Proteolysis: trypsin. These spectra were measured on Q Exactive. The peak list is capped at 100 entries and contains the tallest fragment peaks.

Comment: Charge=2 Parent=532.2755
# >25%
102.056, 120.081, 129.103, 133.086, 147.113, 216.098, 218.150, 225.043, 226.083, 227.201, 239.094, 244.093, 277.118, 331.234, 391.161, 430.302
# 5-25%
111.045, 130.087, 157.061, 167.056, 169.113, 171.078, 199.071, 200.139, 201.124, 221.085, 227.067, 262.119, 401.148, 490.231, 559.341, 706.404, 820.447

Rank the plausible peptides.
NENFEVIAK - 0.99

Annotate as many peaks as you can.
  102.056 Imm-E
  120.081 Imm-F
  129.103 y1-18
  130.087 y1-17
  147.113 y1
  200.139 y2-18
  201.124 y2-17
  216.098 a2
  218.150 y2
  226.083 b2-18
  227.067 b2-17
  244.093 b2
  262.119 internal-NF
  277.118 internal-FE
  331.234 y3
  391.161 internal-ENF
  430.302 y4
  490.231 internal-NFEV
  559.341 y5
  706.404 y6
  820.447 y7

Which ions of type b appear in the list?
b2.